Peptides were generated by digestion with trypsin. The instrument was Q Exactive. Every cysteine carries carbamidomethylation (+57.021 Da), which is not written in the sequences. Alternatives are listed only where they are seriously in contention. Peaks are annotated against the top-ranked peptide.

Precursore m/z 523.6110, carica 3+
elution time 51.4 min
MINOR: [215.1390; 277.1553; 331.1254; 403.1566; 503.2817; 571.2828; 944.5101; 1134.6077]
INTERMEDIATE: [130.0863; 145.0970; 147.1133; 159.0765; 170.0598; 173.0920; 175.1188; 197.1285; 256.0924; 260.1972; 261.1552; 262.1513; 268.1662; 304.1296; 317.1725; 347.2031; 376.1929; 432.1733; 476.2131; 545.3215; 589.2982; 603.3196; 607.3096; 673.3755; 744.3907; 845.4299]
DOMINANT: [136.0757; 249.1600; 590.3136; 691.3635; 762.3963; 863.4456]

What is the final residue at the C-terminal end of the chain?
Lysine, written K.

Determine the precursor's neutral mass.
Evaluating 3 × (m/z − 1.00728) gives 1567.811 Da.

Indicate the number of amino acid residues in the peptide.
15 residues long.

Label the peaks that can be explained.
130.0863 y1-NH3, 136.0757 imm. Y, 145.0970 int. TA-CO, 147.1133 y1, 159.0765 b2, 173.0920 int. TA, 197.1285 int. IT-H2O, 215.1390 int. IT, 249.1600 int. YI-CO, 260.1972 y2, 277.1553 int. YI, 304.1296 b3-H2O, 331.1254 int. SNE, 432.1733 int. TSNE, 503.2817 y4, 589.2982 b6-H2O, 590.3136 y5, 607.3096 b6, 691.3635 y6, 744.3907 y7-H2O, 762.3963 y7, 845.4299 y8-H2O, 863.4456 y8, 944.5101 y9-H2O, 1134.6077 y11

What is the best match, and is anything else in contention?
GTYITAVTATSNEIK (prob. 0.99)

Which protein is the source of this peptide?
Avidin (AVD, P02701, Gallus gallus), residues 55 to 69.

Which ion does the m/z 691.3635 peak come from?
The identity of the m/z 691.3635 peak is y6: the last 6 residues (TSNEIK), charge 1+.

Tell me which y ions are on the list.
y1, y2, y4, y5, y6, y7, y8 and y11.

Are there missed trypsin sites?
None.